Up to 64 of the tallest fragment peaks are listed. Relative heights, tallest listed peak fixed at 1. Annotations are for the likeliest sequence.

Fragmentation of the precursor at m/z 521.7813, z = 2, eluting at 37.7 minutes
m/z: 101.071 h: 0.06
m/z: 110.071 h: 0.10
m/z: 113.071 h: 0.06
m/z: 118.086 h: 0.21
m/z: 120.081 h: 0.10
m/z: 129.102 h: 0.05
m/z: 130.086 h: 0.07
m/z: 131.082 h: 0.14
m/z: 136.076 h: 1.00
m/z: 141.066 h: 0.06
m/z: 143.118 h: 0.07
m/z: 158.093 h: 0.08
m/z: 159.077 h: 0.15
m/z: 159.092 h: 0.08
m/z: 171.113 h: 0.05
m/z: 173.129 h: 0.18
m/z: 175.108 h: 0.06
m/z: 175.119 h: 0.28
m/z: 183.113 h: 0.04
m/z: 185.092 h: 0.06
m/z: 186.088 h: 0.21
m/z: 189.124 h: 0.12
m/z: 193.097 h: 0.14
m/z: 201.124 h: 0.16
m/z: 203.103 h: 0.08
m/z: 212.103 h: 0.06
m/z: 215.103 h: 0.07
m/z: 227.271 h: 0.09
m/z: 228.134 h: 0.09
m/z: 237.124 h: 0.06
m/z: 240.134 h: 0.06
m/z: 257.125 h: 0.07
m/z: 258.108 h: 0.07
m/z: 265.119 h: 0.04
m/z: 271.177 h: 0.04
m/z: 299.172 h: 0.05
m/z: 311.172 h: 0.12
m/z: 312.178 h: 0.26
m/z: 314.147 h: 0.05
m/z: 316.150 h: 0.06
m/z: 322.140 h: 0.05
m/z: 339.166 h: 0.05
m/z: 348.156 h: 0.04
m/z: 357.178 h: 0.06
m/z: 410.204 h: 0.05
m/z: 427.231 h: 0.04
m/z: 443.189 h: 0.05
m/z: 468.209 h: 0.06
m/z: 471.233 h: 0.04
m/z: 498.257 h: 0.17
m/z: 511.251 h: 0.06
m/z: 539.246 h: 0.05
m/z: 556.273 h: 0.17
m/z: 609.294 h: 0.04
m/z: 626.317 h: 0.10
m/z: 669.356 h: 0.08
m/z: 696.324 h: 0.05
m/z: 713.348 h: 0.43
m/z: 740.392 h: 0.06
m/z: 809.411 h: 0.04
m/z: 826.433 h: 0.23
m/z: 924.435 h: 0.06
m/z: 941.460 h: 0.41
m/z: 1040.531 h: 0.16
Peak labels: y(1) +V at 118.09 | y(2) +A at 189.12 | b(2) +LG at 171.11 | b(3) +G at 228.13 | b(4) +A at 299.17 | b(5) +Q at 427.23 | b(6) +E at 556.27 | b(7) +I at 669.36 | b(8) +A at 740.39 | y(4)-NH3 at 357.18 | b(5)-NH3 at 410.20 | b(6)-NH3 at 539.25 | a(2) at 143.12 | a(4) at 271.18 | immonium Q at 101.07
Sequence: LGGAQEIANAV
Assignment confidence: fairly confident, 90%
Chemical formula: C44H75N13O16 | Calculated mass: 1041.5455 Da | Error: +2.5 ppm | Cleavages seen: 9 of 10 | Neutral mass: 1041.548 Da | Residues the ladder does not order: L1-G2

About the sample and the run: The protein sample was treated with trypsin for digestion. Fragmentation: HCD.